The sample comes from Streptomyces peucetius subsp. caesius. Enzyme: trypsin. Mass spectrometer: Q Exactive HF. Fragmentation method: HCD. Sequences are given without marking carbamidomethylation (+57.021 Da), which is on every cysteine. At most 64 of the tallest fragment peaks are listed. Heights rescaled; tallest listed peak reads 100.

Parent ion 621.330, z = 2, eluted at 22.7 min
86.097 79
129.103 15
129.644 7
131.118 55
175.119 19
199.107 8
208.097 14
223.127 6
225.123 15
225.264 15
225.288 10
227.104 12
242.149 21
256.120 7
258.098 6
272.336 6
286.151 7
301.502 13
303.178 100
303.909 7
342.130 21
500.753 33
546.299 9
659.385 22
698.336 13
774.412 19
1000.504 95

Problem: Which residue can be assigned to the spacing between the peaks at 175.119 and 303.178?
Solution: Measured gap 128.059 versus residue mass 128.059: a match to glutamine (Q).

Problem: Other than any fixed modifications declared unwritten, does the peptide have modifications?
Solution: None to report.

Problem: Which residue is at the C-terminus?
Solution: R (arginine).

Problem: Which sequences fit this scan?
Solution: LQPEDIKDQR
Probability correct: 0.99

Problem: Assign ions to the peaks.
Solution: 86.097 imm(L/I) | 175.119 y1 | 199.107 int. PE-CO | 225.123 b2-NH3 | 227.104 int. PE | 242.149 b2 | 286.151 y2-NH3 | 303.178 y2 | 342.130 int. PED | 500.753 y8++ | 546.299 y4 | 659.385 y5 | 698.336 int. PEDIKD | 774.412 y6 | 1000.504 y8

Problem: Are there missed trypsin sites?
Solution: Total missed: 1 (after K7).